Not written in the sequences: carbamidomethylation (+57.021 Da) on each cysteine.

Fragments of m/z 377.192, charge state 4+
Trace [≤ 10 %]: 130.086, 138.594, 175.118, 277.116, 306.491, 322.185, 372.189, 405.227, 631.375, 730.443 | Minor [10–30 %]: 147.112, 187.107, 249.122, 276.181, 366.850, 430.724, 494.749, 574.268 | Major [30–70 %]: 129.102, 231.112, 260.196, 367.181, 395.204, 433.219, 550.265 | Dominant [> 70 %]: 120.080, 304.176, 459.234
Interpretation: EFLQAGASKDHFR (very high, 99%)
Formula: C67H100N20O20; Monoisotopic mass: 1504.7423 Da; Explained intensity: 56%; Bond coverage: 8 of 12; Source protein: DNA-directed RNA polymerase subunit beta (rpoB, Q88QP2)
Peak labels:
y1: 175.118
y2: 322.185
y4: 574.268
y6++: 395.204
y7++: 430.724
y8++: 459.234
y8+++: 306.491
y9++: 494.749
b2: 277.116
y2-H2O: 304.176
y10-NH3++: 550.265
b3-H2O: 372.189
a2: 249.122
immonium F: 120.080

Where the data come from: The sample material stems from Pseudomonas putida KT2440. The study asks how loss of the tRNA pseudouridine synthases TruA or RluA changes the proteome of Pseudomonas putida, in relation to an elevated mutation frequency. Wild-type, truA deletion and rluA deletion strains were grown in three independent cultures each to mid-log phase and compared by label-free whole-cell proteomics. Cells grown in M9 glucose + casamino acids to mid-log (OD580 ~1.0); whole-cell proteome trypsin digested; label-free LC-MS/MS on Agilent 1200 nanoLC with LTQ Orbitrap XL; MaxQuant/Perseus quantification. Experimental condition: strain: PaW85 (KT2440 isogenic); material: whole cells; genotype: rluA deletion; medium: M9 glucose + casamino acids; time: mid-log phase. Proteins were proteolysed with trypsin. Instrument of acquisition: LTQ Orbitrap XL.